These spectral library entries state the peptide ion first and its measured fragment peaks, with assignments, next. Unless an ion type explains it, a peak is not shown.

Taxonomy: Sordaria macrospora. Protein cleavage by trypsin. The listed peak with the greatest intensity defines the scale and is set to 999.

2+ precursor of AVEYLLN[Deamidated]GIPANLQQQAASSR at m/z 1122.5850
171.112 26 b2
277.154 14 int. YL
293.112 15 int. EY
300.155 40 b3
349.183 20 y3
388.187 15 int. EYL-18
406.197 17 int. EYL
420.219 19 y4
435.225 15 a4
463.218 45 b4
491.257 23 y5
505.266 25 int. VEYL
548.307 26 a5
576.302 54 b5
619.320 14 y6
689.384 27 b6
730.342 12 y7-17
747.379 18 y7
786.405 18 b7-18
804.421 21 b7
861.435 59 b8
875.437 40 y8
974.518 16 b9
988.513 16 y9
1102.556 23 y10
1253.635 45 y12-17
1270.644 999 y12
1383.719 19 y13
1440.749 87 y14
1555.780 70 y15
1668.860 38 y16
Estimated confidence: 99%